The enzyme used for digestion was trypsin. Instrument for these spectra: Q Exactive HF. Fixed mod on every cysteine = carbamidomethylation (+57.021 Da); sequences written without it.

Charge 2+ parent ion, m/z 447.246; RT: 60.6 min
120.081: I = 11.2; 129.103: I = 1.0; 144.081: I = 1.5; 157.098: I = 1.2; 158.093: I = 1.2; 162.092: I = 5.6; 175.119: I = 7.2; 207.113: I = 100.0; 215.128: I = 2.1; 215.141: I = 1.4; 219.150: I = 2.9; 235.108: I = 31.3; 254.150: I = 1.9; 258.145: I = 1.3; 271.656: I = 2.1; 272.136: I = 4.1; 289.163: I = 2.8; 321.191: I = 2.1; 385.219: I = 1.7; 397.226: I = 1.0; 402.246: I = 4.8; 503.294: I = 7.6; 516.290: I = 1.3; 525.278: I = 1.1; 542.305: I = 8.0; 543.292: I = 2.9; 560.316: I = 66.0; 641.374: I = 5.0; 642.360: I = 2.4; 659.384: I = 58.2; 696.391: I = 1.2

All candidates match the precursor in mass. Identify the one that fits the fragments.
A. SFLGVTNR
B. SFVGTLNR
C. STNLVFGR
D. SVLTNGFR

B

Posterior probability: 99%
Explained peaks: imm F at 120.081; int(VG-CO) at 129.103; int(VG) at 157.098; y1-NH3 at 158.093; y1 at 175.119; a2 at 207.113; int(TL) at 215.141; b2 at 235.108; int(VGT) at 258.145; y5-H2O²⁺ at 271.656; y2-NH3 at 272.136; y2 at 289.163; y6-H2O²⁺ at 321.191; y3-NH3 at 385.219; y3 at 402.246; y4 at 503.294; y5-H2O at 542.305; y5-NH3 at 543.292; y5 at 560.316; y6-H2O at 641.374; y6-NH3 at 642.360; y6 at 659.384